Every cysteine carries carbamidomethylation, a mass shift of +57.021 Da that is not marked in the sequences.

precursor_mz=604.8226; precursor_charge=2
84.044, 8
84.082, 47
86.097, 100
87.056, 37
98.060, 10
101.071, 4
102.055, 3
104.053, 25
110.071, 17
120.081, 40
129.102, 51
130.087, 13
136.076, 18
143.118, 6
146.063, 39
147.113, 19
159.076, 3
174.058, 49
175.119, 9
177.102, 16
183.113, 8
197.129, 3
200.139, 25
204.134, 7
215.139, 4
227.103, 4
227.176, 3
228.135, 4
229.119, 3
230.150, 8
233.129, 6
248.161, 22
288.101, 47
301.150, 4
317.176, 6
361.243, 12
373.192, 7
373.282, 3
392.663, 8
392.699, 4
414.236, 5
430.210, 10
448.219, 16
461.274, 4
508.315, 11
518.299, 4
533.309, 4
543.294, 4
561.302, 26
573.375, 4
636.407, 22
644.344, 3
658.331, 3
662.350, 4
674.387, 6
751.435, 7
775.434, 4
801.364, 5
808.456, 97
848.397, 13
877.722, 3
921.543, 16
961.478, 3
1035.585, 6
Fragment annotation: 147.113 -> y1 +K, 248.161 -> y2 +T, 361.243 -> y3 +I, 508.315 -> y4 +F, 636.407 -> y5 +K, 751.435 -> y6 +D, 808.456 -> y7 +G, 921.543 -> y8 +I, 461.274 -> y8^2+, 1035.585 -> y9 +N, 518.299 -> y9^2+, 174.058 -> b1 +(+42.01)-M, 288.101 -> b2 +N, 848.397 -> b7, 961.478 -> b8 +I, 129.102 -> y1-18, 130.087 -> y1-17, 230.150 -> y2-18, 146.063 -> a1, 373.192 -> a3, 197.129 -> internal IT-18, 200.139 -> internal NI-28, 215.139 -> internal IT, 228.135 -> internal NI, 301.150 -> internal GDK, 414.236 -> internal IGDK, 448.219 -> internal GDKF, 84.082 -> imm K-17, 86.097 -> imm L/I, 87.056 -> imm N, 104.053 -> imm M, 120.081 -> imm F
Peptide call: (+42.01)-MNIGDKFITK (confident, 99%)
PTMs: acetylation on the N-terminus | Chemical formula: C54H89N13O16S | Precursor error: +2.9 ppm | Explained intensity: 77% | Backbone bonds with an ion: 9 of 9 | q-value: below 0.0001 | Protein: Acyl-coenzyme A thioesterase 8 (A0A5K4F0G6) | Protein's organism: Schistosoma mansoni | Measured neutral mass: 1207.631 Da

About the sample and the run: Sample species: Schistosoma mansoni. Sample details: material: esophageal fragment; time: adult, 45 days after mouse infection. The digest was prepared with trypsin.